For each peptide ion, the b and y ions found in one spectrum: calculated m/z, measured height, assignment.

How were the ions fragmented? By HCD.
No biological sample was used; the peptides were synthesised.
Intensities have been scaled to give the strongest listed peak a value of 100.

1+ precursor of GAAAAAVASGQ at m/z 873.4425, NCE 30
413.214=100% "b(6)"
512.283=58% "b(7)"
342.177=54% "b(5)"
271.140=25% "b(4)"
583.320=16% "b(8)"
291.130=15% "y(3)"
461.235=15% "y(5)"
362.167=13% "y(4)"
200.103=8% "b(3)"
204.098=8% "y(2)"
147.076=7% "y(1)"
532.273=6% "y(6)"
670.352=5% "b(9)"
603.310=2% "y(7)"
727.373=2% "b(10)"

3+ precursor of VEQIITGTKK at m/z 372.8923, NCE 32
534.325=100% "y(5)"
357.177=75% "b(3)"
647.409=43% "y(6)"
433.277=41% "y(4)"
229.118=34% "b(2)"
275.208=25% "y(2)"
760.493=20% "y(7)"
147.113=18% "y(1)"
376.255=10% "y(3)"
470.261=9% "b(4)"
267.666=7% "y(5)++"
324.208=3% "y(6)++"
217.142=2% "y(4)++"

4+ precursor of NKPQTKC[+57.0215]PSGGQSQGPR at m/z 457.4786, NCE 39
329.193=100% "y(3)"
457.252=93% "y(4)"
544.284=73% "y(5)"
175.119=46% "y(1)"
272.172=19% "y(2)"
243.145=15% "b(2)"
468.257=7% "b(4)"
136.589=6% "y(2)++"
340.198=5% "b(3)"
672.342=5% "y(6)"
786.385=5% "y(8)"
429.219=4% "b(7)++"
549.772=4% "b(10)++"
857.430=4% "b(7)"
521.261=3% "b(9)++"
642.312=3% "b(12)++"
873.417=3% "y(9)"

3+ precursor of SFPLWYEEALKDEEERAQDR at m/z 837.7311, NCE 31
1033.974=100% "y(16)++"
940.935=85% "y(15)++"
1139.043=54% "y(18)++"
859.403=42% "y(14)++"
175.119=28% "y(1)"
1090.516=25% "y(17)++"
794.882=22% "y(13)++"
730.360=19% "y(12)++"
332.160=16% "b(3)"
235.108=13% "b(2)"
516.739=12% "y(8)++"
694.842=7% "y(11)++"
1032.470=7% "y(8)"
638.300=6% "y(10)++"
387.696=5% "y(6)++"
445.245=4% "b(4)"
1052.472=4% "b(8)"
452.218=3% "y(7)++"
489.242=3% "y(4)"
574.252=3% "y(9)++"
645.343=3% "y(5)"
774.385=3% "y(6)"
323.175=2% "y(5)++"
631.324=2% "b(5)"
903.428=2% "y(7)"
923.430=1% "b(7)"
1147.497=1% "y(9)"

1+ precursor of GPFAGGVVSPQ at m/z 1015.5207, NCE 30
244.129=100% "y(2)"
586.298=73% "b(7)"
685.367=46% "b(8)"
487.230=43% "b(6)"
772.399=38% "b(9)"
331.161=31% "y(3)"
302.150=27% "b(3)"
430.208=22% "b(5)"
373.187=17% "b(4)"
147.076=9% "y(1)"

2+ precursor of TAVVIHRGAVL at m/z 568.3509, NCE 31
765.473=100% "y(7)"
272.160=95% "b(3)"
864.541=92% "y(8)"
652.389=85% "y(6)"
173.092=80% "b(2)"
482.309=63% "y(9)++"
502.804=47% "b(10)++"
453.269=43% "b(9)++"
432.774=39% "y(8)++"
371.229=37% "b(4)"
963.610=28% "y(9)"
515.330=21% "y(5)"
383.240=17% "y(7)++"
517.827=14% "y(10)++"
132.102=9% "y(1)"
905.532=8% "b(9)"
231.170=7% "y(2)"
326.698=7% "y(6)++"
417.751=6% "b(8)++"
484.313=5% "b(5)"
621.372=4% "b(6)"
389.240=3% "b(7)++"
777.473=3% "b(7)"

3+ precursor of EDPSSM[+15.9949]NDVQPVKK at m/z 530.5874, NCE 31
673.343=100% "y(12)++"
471.329=69% "y(4)"
624.816=35% "y(11)++"
581.300=25% "y(10)++"
245.077=17% "b(2)"
147.113=16% "y(1)"
275.208=14% "y(2)"
599.388=12% "y(5)"
698.456=11% "y(6)"
537.784=10% "y(9)++"
236.168=8% "y(4)++"
349.732=6% "y(6)++"
813.483=5% "y(7)"
927.526=5% "y(8)"
464.267=4% "y(8)++"
730.856=3% "y(13)++"
374.276=2% "y(3)"
1161.593=2% "y(10)"
1248.625=2% "y(11)"

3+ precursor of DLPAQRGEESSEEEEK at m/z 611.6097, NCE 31
802.855=100% "y(14)++"
754.329=28% "y(13)++"
718.810=12% "y(12)++"
229.118=8% "b(2)"
276.155=6% "y(2)"
837.347=5% "y(7)"
147.113=4% "y(1)"
750.315=4% "y(6)"
534.241=3% "y(4)"
405.198=2% "y(3)"
654.781=2% "y(11)++"
663.283=2% "y(5)"
966.390=2% "y(8)"

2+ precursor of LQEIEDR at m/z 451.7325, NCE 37
661.315=100% "y(5)"
175.119=72% "y(1)"
290.146=53% "y(2)"
532.273=50% "y(4)"
419.188=33% "y(3)"
242.150=25% "b(2)"
789.374=21% "y(6)"
371.193=6% "b(3)"
266.640=3% "y(4)++"

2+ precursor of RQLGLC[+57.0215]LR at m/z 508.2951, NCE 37
175.119=100% "y(1)"
568.357=64% "b(5)"
859.482=54% "y(7)"
728.387=51% "b(6)"
731.423=51% "y(6)"
618.339=37% "y(5)"
455.272=24% "b(4)"
841.471=24% "b(7)"
448.234=10% "y(3)"
288.203=9% "y(2)"
398.251=9% "b(3)"
285.167=8% "b(2)"
421.239=8% "b(7)++"
561.318=5% "y(4)"
284.682=4% "b(5)++"
364.697=3% "b(6)++"
228.140=2% "b(4)++"

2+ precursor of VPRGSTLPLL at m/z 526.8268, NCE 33
711.415=100% "b(7)"
342.239=26% "y(3)"
404.737=13% "b(8)++"
921.552=12% "b(9)"
598.331=11% "b(6)"
132.102=8% "y(1)"
245.186=7% "y(2)"
197.128=4% "b(2)"
356.211=3% "b(7)++"
808.468=2% "b(8)"
353.230=1% "b(3)"
953.578=1% "y(9)"

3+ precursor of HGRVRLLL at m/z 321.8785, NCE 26
413.785=100% "y(7)++"
132.102=20% "y(1)"
303.683=20% "b(5)++"
416.767=10% "b(7)++"
360.225=9% "b(6)++"
245.186=5% "y(2)"
176.098=4% "b(3)++"
613.440=4% "y(5)"
195.088=2% "b(2)"
514.371=1% "y(4)"

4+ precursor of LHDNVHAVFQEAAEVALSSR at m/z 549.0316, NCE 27
533.304=100% "y(5)"
781.373=96% "b(14)++"
645.815=81% "b(11)++"
681.333=80% "b(12)++"
462.267=61% "y(4)"
716.852=58% "b(13)++"
349.183=40% "y(3)"
632.373=35% "y(6)"
581.294=24% "b(10)++"
761.415=22% "y(7)"
832.452=14% "y(8)"
454.558=13% "b(12)+++"
430.879=9% "b(11)+++"
517.264=9% "b(9)++"
443.730=8% "b(8)++"
830.908=8% "b(15)++"
478.237=7% "b(13)+++"
521.251=7% "b(14)+++"
886.453=7% "b(8)"
262.151=6% "y(2)"
316.690=6% "y(6)++"
175.119=5% "y(1)"
387.865=5% "b(10)+++"
866.426=5% "b(16)++"
251.150=4% "b(2)"
267.156=4% "y(5)++"
394.196=4% "b(7)++"
1033.521=4% "b(9)"
231.637=3% "y(4)++"
416.730=3% "y(8)++"
579.289=3% "b(5)"
716.347=3% "b(6)"
787.385=3% "b(7)"
452.248=2% "y(9)++"
554.274=2% "b(15)+++"
903.489=2% "y(9)"
1161.580=2% "b(10)"

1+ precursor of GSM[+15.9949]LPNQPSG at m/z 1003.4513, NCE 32
599.278=100% "y(6)"
292.096=56% "b(3)"
260.124=36% "y(3)"
744.334=33% "b(7)"
405.180=29% "b(4)"
388.183=16% "y(4)"
502.226=14% "y(5)"
163.071=12% "y(2)"
712.362=12% "y(7)"
616.276=9% "b(6)"